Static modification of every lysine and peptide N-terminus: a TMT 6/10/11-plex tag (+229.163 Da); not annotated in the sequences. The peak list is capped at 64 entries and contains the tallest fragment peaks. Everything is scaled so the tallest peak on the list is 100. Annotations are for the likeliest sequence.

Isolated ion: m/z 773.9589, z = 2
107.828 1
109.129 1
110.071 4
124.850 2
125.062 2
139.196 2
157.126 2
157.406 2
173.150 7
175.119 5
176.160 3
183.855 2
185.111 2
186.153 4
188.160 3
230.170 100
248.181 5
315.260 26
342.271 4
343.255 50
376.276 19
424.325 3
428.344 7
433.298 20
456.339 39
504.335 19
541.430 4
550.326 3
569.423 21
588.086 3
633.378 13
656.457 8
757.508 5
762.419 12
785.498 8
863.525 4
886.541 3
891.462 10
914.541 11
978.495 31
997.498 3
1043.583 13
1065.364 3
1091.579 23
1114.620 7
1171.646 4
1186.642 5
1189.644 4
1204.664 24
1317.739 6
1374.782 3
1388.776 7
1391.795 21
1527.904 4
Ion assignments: 230.170 -> cleaved tag | 315.260 -> a(1) | 343.255 -> b(1) | 376.276 -> y(1) | 428.344 -> a(2) | 433.298 -> y(2) | 456.339 -> b(2) | 504.335 -> y(3) | 541.430 -> a(3) | 569.423 -> b(3) | 633.378 -> y(4) | 656.457 -> b(4) | 757.508 -> a(5) | 762.419 -> y(5) | 785.498 -> b(5) | 886.541 -> a(6) | 891.462 -> y(6) | 914.541 -> b(6) | 978.495 -> y(7) | 1043.583 -> b(7) | 1091.579 -> y(8) | 1114.620 -> b(8) | 1171.646 -> b(9) | 1186.642 -> y(9)-H2O | 1204.664 -> y(9)
Sequence: ILLSEEEAGK
Posterior probability: 0.99
Close rivals: -
Molecular formula: C63[13C]8H121N13[15N]2O22 | Calculated mass: 1545.9020 Da | Matched intensity: 81% | Cleavages seen: 9 of 9 | Protein match: Phosphopantothenate--cysteine ligase (PPCS, A0A8C0S6E6) | Species: Canis lupus | Observed mass: 1545.903 Da | Stretches of unproven order: none

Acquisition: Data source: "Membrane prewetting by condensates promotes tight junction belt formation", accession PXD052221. Organism(s): Canis lupus familiaris. Sample details: strain: MDCK-II. Cleavage enzyme: trypsin. Note that the instrument was Orbitrap Fusion Lumos.